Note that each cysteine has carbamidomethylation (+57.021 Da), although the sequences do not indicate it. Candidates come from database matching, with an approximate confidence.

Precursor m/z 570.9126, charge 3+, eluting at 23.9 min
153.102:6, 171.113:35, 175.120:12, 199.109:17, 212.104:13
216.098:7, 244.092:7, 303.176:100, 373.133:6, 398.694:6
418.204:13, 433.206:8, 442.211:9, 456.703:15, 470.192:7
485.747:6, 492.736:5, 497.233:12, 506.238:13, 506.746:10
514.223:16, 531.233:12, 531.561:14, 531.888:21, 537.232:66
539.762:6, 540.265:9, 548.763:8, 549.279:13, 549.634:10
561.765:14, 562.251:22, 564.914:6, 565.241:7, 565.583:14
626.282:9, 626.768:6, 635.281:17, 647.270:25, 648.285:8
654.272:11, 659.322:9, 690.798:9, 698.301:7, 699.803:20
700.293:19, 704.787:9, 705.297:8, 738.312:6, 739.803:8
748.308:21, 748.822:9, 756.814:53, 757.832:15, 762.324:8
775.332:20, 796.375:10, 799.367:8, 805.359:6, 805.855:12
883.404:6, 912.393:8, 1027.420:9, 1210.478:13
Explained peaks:
m/z 175.12: y1 +R
m/z 303.18: y2 +Q
m/z 418.20: y3 +D
m/z 647.27: y5 +ND
m/z 775.33: y6 +Q
m/z 912.39: y7 +H
m/z 456.70: y7^2
m/z 1027.42: y8 +D
m/z 514.22: y8^2
m/z 635.28: y10^2 +EI
m/z 699.80: y11^2 +E
m/z 756.81: y12^2 +N
m/z 805.36: y13^2 +P
m/z 537.23: y13^3
m/z 199.11: b2 +TP
m/z 704.79: b12^2
m/z 562.25: y9-NH3^2
m/z 626.28: y10-H2O^2
m/z 626.77: y10-NH3^2
m/z 690.80: y11-H2O^2
m/z 748.31: y12-NH3^2
m/z 171.11: a2
m/z 564.91: p-H2O^3
m/z 565.24: p-NH3^3
m/z 212.10: int. PN
m/z 216.10: int. NE-CO
m/z 244.09: int. NE
m/z 470.19: int. PNEE
m/z 698.30: int. PNEEID
m/z 805.86: y13^2 M+1
Peptide: TPNEEIDHQNDDQR
Certainty: near certain, 99%
Elemental formula: C67H103N23O30 | Share of listed intensity explained: 63% | From protein: Dedicator of cytokinesis 7 (Dock7, A0A8C2MF64) | Organism: Cricetulus griseus | Order taken from the database: E5-I6, N10-D11

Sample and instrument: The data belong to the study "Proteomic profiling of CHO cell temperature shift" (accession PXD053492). Organism of origin: Cricetulus griseus. Recorded for this sample: strain: CHO-K1 (monoclonal antibody producing); material: cells; medium: SFM-II; treatment: temperature shift to 31 °C. Peptides were generated by digestion with trypsin. Instrument: Orbitrap Eclipse; fragmentation: HCD.